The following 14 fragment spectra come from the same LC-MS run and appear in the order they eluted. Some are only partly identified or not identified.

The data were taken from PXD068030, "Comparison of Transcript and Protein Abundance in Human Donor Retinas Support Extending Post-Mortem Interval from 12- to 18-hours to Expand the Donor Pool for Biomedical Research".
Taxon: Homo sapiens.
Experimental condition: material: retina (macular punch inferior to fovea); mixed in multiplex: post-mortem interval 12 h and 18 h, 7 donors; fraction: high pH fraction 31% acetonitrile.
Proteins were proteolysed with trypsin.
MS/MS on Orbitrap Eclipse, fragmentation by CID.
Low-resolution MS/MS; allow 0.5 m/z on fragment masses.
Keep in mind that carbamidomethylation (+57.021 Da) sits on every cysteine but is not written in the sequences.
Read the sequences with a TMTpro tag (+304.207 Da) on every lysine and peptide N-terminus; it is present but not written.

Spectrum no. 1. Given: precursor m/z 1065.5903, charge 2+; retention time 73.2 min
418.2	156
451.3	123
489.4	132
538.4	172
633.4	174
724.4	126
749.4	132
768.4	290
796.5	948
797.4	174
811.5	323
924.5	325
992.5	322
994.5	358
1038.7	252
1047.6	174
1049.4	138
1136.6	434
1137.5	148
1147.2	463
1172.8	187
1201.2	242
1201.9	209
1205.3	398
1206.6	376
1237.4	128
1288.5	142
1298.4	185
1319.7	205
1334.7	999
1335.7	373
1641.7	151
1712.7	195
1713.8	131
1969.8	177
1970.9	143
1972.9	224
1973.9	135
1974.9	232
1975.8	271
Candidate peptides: {"IASGYPTPDISWSK": 0.99}
Mods: only the fixed ones; Taxon: Homo sapiens; Observed mass: 2129.166 Da
Annotated peaks:
y1+	451.3
y2+	538.4
y3+	724.4
y4+	811.5
y5+	924.5
y7+	1136.6
y9+	1334.7
y10++	749.4
y12+	1641.7
y13+	1712.7
b1+	418.2
b2+	489.4
b4+	633.4
b5+	796.5
b7+	994.5
b9+	1206.6
b10+	1319.7
a5+	768.4
b5+ 13C	797.4
y7+ 13C	1137.5
y9+ 13C	1335.7
y13+ 13C	1713.8

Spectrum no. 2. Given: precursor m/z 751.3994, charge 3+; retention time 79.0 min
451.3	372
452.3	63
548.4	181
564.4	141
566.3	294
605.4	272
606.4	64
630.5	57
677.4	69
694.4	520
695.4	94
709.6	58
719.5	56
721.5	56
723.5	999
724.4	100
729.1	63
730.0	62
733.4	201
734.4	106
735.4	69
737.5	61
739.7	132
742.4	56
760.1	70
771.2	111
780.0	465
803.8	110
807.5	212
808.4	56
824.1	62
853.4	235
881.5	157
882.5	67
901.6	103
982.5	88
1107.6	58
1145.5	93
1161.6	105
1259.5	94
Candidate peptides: {"TNFDVTYNWIQDK": 0.99}
Mods: only the fixed ones; Taxon: Homo sapiens; Observed mass: 2251.176 Da
Annotated peaks:
y1+	451.3
y2+	566.3
y3+	694.4
y4+	807.5
y6+	1107.6
b5+	881.5
b6+	982.5
b7+	1145.5
b8+	1259.5
b8++	630.5
b9++	723.5
b10++	780.0
b12++	901.6
y2-H2O+	548.4
b7-H2O++	564.4
a5+	853.4
y1+ 13C	452.3
y3+ 13C	695.4
y4+ 13C	808.4
b5+ 13C	882.5

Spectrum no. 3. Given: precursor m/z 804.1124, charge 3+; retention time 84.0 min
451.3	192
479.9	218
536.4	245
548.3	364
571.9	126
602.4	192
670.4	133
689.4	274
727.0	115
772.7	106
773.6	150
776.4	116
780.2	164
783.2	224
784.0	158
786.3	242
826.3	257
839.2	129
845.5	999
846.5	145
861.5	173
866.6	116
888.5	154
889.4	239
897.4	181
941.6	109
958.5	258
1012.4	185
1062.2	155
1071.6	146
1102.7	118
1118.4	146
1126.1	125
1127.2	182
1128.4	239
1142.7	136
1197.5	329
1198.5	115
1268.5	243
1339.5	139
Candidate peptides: {"LALAGDILAAGQDAHCQLLR": 0.99}
Mods: only the fixed ones; Taxon: Homo sapiens; Observed mass: 2409.315 Da
Annotated peaks:
y5+	689.4
y6+	826.3
y7+	897.4
y8+	1012.4
y10+	1197.5
y11+	1268.5
y12+	1339.5
y12++	670.4
y13++	727.0
b3+	602.4
b6+	845.5
b7+	958.5
b8+	1071.6
b9+	1142.7
b15++	861.5
b16++	941.6
b18++	1062.2
b6+ 13C	846.5
y10+ 13C	1198.5

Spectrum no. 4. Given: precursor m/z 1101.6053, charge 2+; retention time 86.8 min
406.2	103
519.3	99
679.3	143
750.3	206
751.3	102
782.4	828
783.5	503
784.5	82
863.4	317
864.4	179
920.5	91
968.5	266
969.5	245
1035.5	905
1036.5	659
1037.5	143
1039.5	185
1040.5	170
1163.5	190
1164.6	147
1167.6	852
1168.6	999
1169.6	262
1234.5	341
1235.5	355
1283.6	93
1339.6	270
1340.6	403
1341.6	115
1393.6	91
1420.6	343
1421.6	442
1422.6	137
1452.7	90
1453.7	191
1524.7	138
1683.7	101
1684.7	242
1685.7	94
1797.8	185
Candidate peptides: {"TICALGDGAAWPVQGLIR": 0.99}
Mods: only the fixed ones; Taxon: Homo sapiens; Observed mass: 2201.196 Da
Annotated peaks:
y7+	782.4
y8+	968.5
y9+	1039.5
y11+	1167.6
y13+	1339.6
y14+	1452.7
y16+	1683.7
b1+	406.2
b2+	519.3
b3+	679.3
b4+	750.3
b5+	863.4
b6+	920.5
b7+	1035.5
b9+	1163.5
b10+	1234.5
b11+	1420.6
b4+ 13C	751.3
y7+ 13C	783.5
b5+ 13C	864.4
b7+ 13C	1036.5
b9+ 13C	1164.6

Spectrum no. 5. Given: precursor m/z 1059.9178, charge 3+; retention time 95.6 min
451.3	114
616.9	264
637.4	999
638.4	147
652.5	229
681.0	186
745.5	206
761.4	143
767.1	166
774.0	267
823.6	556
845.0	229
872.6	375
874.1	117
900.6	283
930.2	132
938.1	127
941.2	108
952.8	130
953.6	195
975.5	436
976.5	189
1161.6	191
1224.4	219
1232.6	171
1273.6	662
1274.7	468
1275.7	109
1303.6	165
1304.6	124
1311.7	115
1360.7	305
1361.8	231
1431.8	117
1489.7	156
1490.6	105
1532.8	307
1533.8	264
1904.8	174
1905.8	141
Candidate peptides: {"AGQTVTIWAAN[+0.9840]AGVTASPPTDLIWK": 0.98}
Mods: deamidation on N11; Taxon: Homo sapiens; Observed mass: 3176.732 Da
Annotated peaks:
y1+	451.3
y8+	1273.6
y9+	1360.7
y9++	681.0
y10+	1431.8
y11+	1532.8
y11++	767.1
y13++	845.0
y15++	938.1
b5+	761.4
b7+	975.5
b8+	1161.6
b9+	1232.6
b9++	616.9
b10+	1303.6
b10++	652.5
b12+	1489.7
b12++	745.5
b13++	774.0
b14++	823.6
b15++	874.1
b17++	952.8
b16-H2O++	900.6
y2+ or y8++	637.4
b7+ 13C	976.5
y8+ 13C	1274.7
b10+ 13C	1304.6
y9+ 13C	1361.8
b12+ 13C	1490.6
y11+ 13C	1533.8

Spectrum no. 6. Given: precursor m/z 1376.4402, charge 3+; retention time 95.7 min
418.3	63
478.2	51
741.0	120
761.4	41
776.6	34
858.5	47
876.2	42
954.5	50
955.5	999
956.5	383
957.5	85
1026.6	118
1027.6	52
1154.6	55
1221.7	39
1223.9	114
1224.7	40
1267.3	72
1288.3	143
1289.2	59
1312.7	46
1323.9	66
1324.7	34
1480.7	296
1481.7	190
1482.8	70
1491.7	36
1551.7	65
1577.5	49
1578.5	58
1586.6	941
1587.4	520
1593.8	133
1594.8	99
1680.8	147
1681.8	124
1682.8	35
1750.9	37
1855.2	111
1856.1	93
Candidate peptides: {"LPPGVDPAAVTSALSPEGVLSIQAAPASAQAPPPAAAK at M+1": 0.90}
Mods: only the fixed ones; Taxon: Homo sapiens; Observed mass: 4126.299 Da (M+1 peak)
Annotated peaks:
y5+	761.4
y6+	858.5
y7+	955.5
y7++	478.2
y8+	1026.6
y9+	1154.6
y11+	1312.7
y14+	1551.7
y14++	776.6
y16+	1750.9
y16++	876.2
y23++	1223.9
y24++	1267.3
y37++	1855.2
b1+	418.3
b10+	1221.7
b14+	1593.8
b15+	1680.8
b24++	1288.3
b31++	1586.6
b31-H2O++	1577.5
y13++ or b13++	741.0
y13+ or b13+	1480.7
y7+ 13C	956.5
y8+ 13C	1027.6
b14+ 13C	1594.8
b15+ 13C	1681.8

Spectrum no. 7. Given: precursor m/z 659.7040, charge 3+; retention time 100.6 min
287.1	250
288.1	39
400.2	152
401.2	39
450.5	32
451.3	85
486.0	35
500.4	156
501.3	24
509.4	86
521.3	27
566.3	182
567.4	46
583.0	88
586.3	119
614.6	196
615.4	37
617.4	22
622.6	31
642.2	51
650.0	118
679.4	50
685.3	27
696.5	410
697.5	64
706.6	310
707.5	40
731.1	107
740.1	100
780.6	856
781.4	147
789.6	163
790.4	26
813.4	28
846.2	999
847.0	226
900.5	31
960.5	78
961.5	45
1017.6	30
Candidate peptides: {"QALVDSVFQVSVLPGN": 0.90}
Mods: only the fixed ones; Taxon: Homo sapiens; Observed mass: 1976.090 Da
Annotated peaks:
y3+	287.1
y4+	400.2
y6+	586.3
y7+	685.3
y9+	960.5
b3+	617.4
b7+	1017.6
b7++	509.4
b8++	583.0
b10++	696.5
b11++	740.1
b12++	789.6
b13++	846.2
b6-H2O+	900.5
b11-H2O++	731.1
b12-H2O++	780.6
y4+ 13C	401.2
y9+ 13C	961.5

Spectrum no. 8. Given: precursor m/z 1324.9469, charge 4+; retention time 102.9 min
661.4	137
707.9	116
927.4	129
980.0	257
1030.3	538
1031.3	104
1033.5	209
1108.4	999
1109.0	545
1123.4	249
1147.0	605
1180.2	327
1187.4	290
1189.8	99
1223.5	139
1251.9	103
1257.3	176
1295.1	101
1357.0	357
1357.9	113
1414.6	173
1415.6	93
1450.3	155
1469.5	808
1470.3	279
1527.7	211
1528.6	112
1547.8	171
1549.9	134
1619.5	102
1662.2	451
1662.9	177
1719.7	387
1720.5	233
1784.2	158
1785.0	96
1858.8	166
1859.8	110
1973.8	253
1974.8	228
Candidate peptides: {"SSWYVDASDVLTTEDPQCPQPLEGAWPVTLGDAQALKPLK at M+1": 0.80, "anything else": 0.20}
Observed mass: 5295.758 Da (M+1 peak)
Annotated peaks:
y3+	661.4
y14++	1030.3
y15++	1123.4
y17++	1187.4
y18++	1251.9
y20++	1357.0
y22++	1469.5
y22+++	980.0
y23+++	1033.5
y25++	1662.2
y25+++	1108.4
y26++	1719.7
y26+++	1147.0
y27++	1784.2
y28+++	1223.5
y29+++	1257.3
y30+++	1295.1
b5+	927.4
b10+	1414.6
b10++	707.9
b11+	1527.7
b14+	1858.8
b15+	1973.8
b18++	1180.2
b26++	1619.5
y5-NH3+ or y27+++	1189.8
b10+ 13C	1415.6
b11+ 13C	1528.6
b14+ 13C	1859.8
b15+ 13C	1974.8

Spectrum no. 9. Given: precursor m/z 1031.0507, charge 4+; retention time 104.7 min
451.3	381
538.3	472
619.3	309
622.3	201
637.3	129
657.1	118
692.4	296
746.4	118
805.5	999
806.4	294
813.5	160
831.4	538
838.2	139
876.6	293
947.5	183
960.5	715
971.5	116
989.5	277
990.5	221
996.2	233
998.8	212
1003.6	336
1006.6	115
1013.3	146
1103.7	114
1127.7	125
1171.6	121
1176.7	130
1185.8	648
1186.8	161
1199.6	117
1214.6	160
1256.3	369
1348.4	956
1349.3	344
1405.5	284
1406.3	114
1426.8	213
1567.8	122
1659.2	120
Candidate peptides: {"SSAAALPSPILNPDIPYNQLFINNEWQDAVSK": 0.90}
Mods: only the fixed ones; Taxon: Homo sapiens; Observed mass: 4120.174 Da
Annotated peaks:
y1+	451.3
y2+	538.3
y3+	637.3
y14++	998.8
y17++	1185.8
y20++	1348.4
y21++	1405.5
y26++	1659.2
b5+	692.4
b6+	805.5
b8+	989.5
b10+	1199.6
b11++	657.1
b12+	1426.8
b15++	876.6
b17++	1006.6
b19++	1127.7
y17-H2O++	1176.7
b8-H2O+	971.5
a10+	1171.6
b8+ 13C	990.5

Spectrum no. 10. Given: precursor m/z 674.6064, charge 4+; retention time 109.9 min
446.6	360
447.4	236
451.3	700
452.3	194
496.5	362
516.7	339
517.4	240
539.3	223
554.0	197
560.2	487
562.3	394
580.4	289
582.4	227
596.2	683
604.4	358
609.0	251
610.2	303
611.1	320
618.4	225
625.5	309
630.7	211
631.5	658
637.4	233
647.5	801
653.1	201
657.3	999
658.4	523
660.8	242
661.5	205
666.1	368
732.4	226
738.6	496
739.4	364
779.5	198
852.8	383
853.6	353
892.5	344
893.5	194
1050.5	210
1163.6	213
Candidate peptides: {"VIFDIVDLCTTWEAM[+15.9949]EK at M+1": 0.95}
Mods: oxidation on M15; Taxon: Homo sapiens; Observed mass: 2694.396 Da (M+1 peak)
Annotated peaks:
y1+	451.3
y2+	580.4
y9++	738.6
y11++	852.8
b2+	517.4
b4+	779.5
b5+	892.5
b7++	554.0
b8++	610.2
y1+ 13C	452.3
b5+ 13C	893.5

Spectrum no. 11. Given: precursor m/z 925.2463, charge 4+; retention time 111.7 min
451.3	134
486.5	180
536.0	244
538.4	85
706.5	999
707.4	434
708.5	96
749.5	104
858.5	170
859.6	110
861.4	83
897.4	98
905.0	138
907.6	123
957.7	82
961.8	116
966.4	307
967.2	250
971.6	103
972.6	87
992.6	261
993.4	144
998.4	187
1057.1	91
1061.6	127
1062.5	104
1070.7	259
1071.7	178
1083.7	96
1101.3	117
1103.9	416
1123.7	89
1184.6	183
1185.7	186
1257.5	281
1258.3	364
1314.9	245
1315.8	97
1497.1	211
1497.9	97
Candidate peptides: {"VYGSFLVNPESGYNVSLLYDLENLPASK at M+1": 0.70, "VYGSFLVNPESGYN[+0.9840]VSLLYDLENLPASK": 0.15, "anything else": 0.15}
Taxon: Homo sapiens; Observed mass: 3696.956 Da (M+1 peak)
Annotated peaks (best match):
y1+	451.3
y2+	538.4
y4+	706.5
y20++	1257.5
b5+	858.5
b6+	971.6
b6++	486.5
b7+	1070.7
b7++	536.0
b8+	1184.6
b11++	749.5
b15++	966.4
b14-H2O++	907.6
b17-H2O++	1057.1
y4+ 13C	707.4
b5+ 13C	859.6
b7+ 13C	1071.7

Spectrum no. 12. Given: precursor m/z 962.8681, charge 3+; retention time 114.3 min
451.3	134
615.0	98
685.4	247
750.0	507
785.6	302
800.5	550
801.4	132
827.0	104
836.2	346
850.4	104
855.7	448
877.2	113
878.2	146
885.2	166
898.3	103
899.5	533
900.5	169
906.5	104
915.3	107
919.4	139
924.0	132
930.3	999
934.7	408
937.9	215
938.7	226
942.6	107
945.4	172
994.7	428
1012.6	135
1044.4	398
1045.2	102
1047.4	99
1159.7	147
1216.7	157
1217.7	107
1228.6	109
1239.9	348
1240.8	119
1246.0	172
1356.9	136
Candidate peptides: {"PGTALELLEAQAATGFIVDPVSNLR": 0.90}
Mods: only the fixed ones; Taxon: Homo sapiens; Observed mass: 2885.582 Da
Annotated peaks:
y6+	685.4
y7+	800.5
y8+	899.5
y9+	1012.6
y10+	1159.7
y11+	1216.7
b9+	1228.6
b9++	615.0
b12++	750.0
b13++	785.6
b14++	836.2
b17++	994.7
b18++	1044.4
b24++	1356.9
b14-H2O++	827.0
b15-H2O++	855.7
y7+ 13C	801.4
y8+ 13C	900.5
y11+ 13C	1217.7

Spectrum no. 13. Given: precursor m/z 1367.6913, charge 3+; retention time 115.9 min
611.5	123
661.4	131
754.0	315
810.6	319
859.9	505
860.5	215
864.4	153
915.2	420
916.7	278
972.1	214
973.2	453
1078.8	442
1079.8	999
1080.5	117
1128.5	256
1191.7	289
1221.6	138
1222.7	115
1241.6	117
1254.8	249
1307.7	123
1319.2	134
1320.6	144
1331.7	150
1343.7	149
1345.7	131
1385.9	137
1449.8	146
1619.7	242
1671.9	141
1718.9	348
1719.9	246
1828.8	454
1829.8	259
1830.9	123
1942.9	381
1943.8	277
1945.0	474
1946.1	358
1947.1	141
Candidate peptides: {"FALNNPEMVEGLVLINVNPCAEGWM[+15.9949]DWAASK at M+1": 0.85, "anything else": 0.15}
Mods: oxidation on M25; Taxon: Homo sapiens; Observed mass: 4100.052 Da (M+1 peak)
Annotated peaks:
y7+	1128.5
y13+	1828.8
y13++	915.2
y14+	1942.9
y14++	972.1
y16++	1078.8
y18++	1191.7
y19++	1241.6
b5+	864.4
b8+	1221.6
b8++	611.5
b9+	1320.6
b10+	1449.8
b11++	754.0
b12+	1619.7
b12++	810.6
b13+	1718.9
b13++	859.9
b14++	916.7
b15+	1945.0
b15++	973.2
b17++	1079.8
b8+ 13C	1222.7
b13+ 13C	1719.9
y13+ 13C	1829.8
y14+ 13C	1943.8
b15+ 13C	1946.1

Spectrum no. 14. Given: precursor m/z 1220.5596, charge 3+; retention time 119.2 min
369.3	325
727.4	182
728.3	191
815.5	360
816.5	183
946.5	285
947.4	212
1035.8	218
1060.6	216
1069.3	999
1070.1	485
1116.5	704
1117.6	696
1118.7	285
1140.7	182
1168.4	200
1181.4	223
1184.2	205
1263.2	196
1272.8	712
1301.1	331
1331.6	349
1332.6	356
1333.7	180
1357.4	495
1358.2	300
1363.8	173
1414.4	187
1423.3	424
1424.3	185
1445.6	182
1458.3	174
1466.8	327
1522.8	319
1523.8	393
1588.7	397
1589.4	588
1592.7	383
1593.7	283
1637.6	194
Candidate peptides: {"GFAFDCDDVNFTTDN[+0.9840]LCFVGLMSMIDPPR": 0.35, "GFAFDCDDVN[+0.9840]FTTDNLCFVGLMSMIDPPR": 0.15, "GFAFDCDDVNFTTDNLCFVGLMSMIDPPR at M+1": 0.05, "anything else": 0.45}
Observed mass: 3658.657 Da
Annotated peaks (best match):
y3+	369.3
y6+	728.3
y7+	815.5
y8+	946.5
y10+	1116.5
y13+	1522.8
b4+	727.4
b9+	1331.6
b10+	1445.6
b11+	1592.7
b16++	1069.3
b19++	1272.8
b20++	1301.1
b21++	1357.4
b22++	1423.3
b23++	1466.8
b25++	1588.7
y22-H2O++	1263.2
b16-H2O++	1060.6
b17-H2O++	1140.7
b22-H2O++	1414.4
y7+ 13C	816.5
y8+ 13C	947.4
b9+ 13C	1332.6
b11+ 13C	1593.7